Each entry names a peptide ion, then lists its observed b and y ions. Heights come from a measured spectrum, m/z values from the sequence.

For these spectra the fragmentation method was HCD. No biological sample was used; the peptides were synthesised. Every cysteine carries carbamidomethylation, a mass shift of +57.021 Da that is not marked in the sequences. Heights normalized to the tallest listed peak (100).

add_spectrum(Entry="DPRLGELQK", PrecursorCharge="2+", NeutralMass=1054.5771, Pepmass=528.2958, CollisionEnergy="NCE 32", mzs=np.array([147.113, 275.171, 388.255, 470.782, 668.336]), intensities=np.array([5, 1, 2, 100, 1]), label=["y1", "y2", "y3", "y8++", "b6"])

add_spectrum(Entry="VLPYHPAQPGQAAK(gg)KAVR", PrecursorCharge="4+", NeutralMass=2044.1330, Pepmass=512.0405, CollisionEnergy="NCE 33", mzs=np.array([175.119, 213.160, 274.187, 345.224, 380.560, 393.751, 429.269, 473.319, 479.276, 521.809, 524.962, 570.336, 611.667, 634.365, 649.362, 669.884, 715.457, 718.410, 778.425, 786.494, 786.940, 857.532, 985.590, 1042.612, 1139.664]), intensities=np.array([18, 24, 13, 8, 6, 3, 9, 12, 9, 7, 33, 70, 41, 4, 8, 8, 7, 100, 6, 14, 11, 16, 5, 4, 30]), label=["y1", "b2", "y2", "y3", "y10+++", "y6++", "y7++", "y4", "y13+++", "y9++", "y14+++", "y10++", "y16+++", "y11++", "y17+++", "y12++", "y5", "y13++", "b7", "y6", "y14++", "y7", "y8", "y9", "y10"])

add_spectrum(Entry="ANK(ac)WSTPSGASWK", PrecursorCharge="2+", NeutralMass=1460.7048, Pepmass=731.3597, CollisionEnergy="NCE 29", mzs=np.array([147.113, 186.087, 333.192, 356.193, 420.224, 491.261, 542.272, 548.283, 629.304, 635.315, 638.820, 730.352, 732.367, 833.415, 920.447, 1106.526, 1276.632]), intensities=np.array([6, 6, 6, 97, 11, 2, 14, 5, 5, 5, 16, 3, 76, 31, 100, 72, 6]), label=["y1", "b2", "y2", "b3", "y3", "y4", "b4", "y5", "b5", "y6", "y11++", "b6", "y7", "y8", "y9", "y10", "y11"])

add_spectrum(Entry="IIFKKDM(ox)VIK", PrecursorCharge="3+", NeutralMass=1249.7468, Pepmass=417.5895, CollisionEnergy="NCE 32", mzs=np.array([147.113, 227.175, 260.197, 375.215, 439.262, 506.301, 512.797, 569.339, 621.328, 749.423, 877.518]), intensities=np.array([100, 23, 39, 8, 52, 15, 80, 32, 39, 98, 34]), label=["y1", "b2", "y2", "y6++", "y7++", "y4", "y8++", "y9++", "y5", "y6", "y7"])

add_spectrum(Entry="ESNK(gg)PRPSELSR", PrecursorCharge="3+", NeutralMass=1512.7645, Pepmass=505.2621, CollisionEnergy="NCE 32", mzs=np.array([175.119, 375.235, 422.735, 471.262, 591.310, 592.331, 649.352, 688.362, 692.868]), intensities=np.array([1, 2, 3, 100, 1, 9, 12, 9, 8]), label=["y1", "y3", "y7++", "y8++", "y5", "y9++", "y10++", "y6", "y11++"])

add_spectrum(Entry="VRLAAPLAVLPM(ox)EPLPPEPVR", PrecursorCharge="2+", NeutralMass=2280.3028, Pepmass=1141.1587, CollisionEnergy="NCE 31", mzs=np.array([175.119, 256.177, 369.261, 371.240, 440.298, 511.335, 597.336, 694.388, 721.472, 792.509, 885.995, 891.577, 904.525, 1004.661, 1033.568, 1091.625, 1277.656, 1377.792, 1390.740, 1587.929, 1770.982, 1911.077]), intensities=np.array([43, 13, 4, 72, 11, 25, 4, 44, 5, 8, 6, 16, 100, 43, 6, 4, 25, 18, 9, 15, 14, 8]), label=["y1", "b2", "b3", "y3", "b4", "b5", "y5", "y6", "b7", "b8", "y16++", "b9", "y8", "b10", "y9", "y20++", "y11", "b13", "y12", "b15", "y16", "b18"])

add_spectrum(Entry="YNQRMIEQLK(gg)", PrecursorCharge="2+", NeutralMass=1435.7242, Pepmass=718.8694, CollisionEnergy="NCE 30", mzs=np.array([261.156, 278.114, 374.240, 406.172, 468.224, 502.298, 532.253, 562.273, 580.316, 588.795, 631.341, 637.338, 693.314, 744.425, 806.398, 875.466, 935.440, 1031.567, 1063.499, 1176.583, 1273.668]), intensities=np.array([100, 5, 48, 1, 4, 4, 11, 9, 3, 2, 7, 2, 9, 1, 33, 1, 54, 5, 62, 57, 1]), label=["y1", "b2", "y2", "b3", "b7++", "y3", "b8++", "b4", "y8++", "b9++", "y4", "y9++", "b5", "y5", "b6", "y6", "b7", "y7", "b8", "b9", "y9"])

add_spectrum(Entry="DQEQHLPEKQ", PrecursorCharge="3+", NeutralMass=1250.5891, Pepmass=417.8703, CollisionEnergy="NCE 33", mzs=np.array([147.076, 244.093, 251.137, 275.171, 307.679, 319.630, 373.135, 376.208, 404.214, 440.238, 501.267, 504.759, 614.351, 638.253, 751.410]), intensities=np.array([65, 28, 22, 52, 4, 4, 5, 17, 11, 5, 100, 9, 14, 6, 4]), label=["y1", "b2", "y4++", "y2", "y5++", "b5++", "b3", "y6++", "y3", "y7++", "y4", "y8++", "y5", "b5", "y6"])

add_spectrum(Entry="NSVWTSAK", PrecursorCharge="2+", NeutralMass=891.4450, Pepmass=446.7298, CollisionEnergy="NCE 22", mzs=np.array([147.113, 202.082, 218.150, 296.658, 301.151, 305.182, 346.192, 389.708, 406.230, 487.230, 592.309, 691.377, 778.409]), intensities=np.array([4, 29, 2, 4, 19, 6, 5, 3, 16, 1, 100, 57, 14]), label=["y1", "b2", "y2", "y5++", "b3", "y3", "y6++", "y7++", "y4", "b4", "y5", "y6", "y7"])

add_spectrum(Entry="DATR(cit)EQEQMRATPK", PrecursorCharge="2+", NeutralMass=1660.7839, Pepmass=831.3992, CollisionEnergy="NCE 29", mzs=np.array([147.113, 187.071, 244.166, 288.119, 345.213, 572.352, 574.247, 609.301, 687.843, 703.392, 738.367, 773.886, 960.493, 1088.552, 1217.594, 1418.633]), intensities=np.array([4, 5, 100, 17, 7, 6, 5, 8, 6, 16, 7, 5, 20, 26, 46, 27]), label=["y1", "b2", "y2", "b3", "y3", "y5", "b5", "y10++", "y11++", "y6", "y12++", "y13++", "y8", "y9", "y10", "b12"])